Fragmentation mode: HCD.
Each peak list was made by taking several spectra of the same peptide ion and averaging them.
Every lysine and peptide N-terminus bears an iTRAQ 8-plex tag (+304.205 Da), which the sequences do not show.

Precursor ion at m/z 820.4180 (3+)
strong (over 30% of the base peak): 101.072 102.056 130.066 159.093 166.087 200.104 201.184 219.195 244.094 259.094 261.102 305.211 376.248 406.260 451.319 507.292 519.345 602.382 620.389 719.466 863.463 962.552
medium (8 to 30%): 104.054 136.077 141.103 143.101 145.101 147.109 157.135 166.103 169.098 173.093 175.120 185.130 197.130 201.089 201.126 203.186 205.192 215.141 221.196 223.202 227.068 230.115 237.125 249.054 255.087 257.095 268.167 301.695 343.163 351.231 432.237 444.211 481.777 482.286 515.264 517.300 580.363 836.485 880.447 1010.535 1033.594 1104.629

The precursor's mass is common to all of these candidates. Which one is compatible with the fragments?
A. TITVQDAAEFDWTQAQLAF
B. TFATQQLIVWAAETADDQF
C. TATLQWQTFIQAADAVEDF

A, that is, TITVQDAAEFDWTQAQLAF. Per candidate, the matched b and y ions number 8 for A, 2 for B and 2 for C.

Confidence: 0.99
Fragment matches: 101.072 = imm. Q, 102.056 = imm. E, 159.093 = imm. W, 166.087 = y1, 237.125 = y2, 305.211 = whole tag, 343.163 = VQD internal, 406.260 = b1, 444.211 = TVQD internal, 519.345 = b2, 602.382 = b3-18, 719.466 = b4, 962.552 = b6, 1033.594 = b7, 1104.629 = b8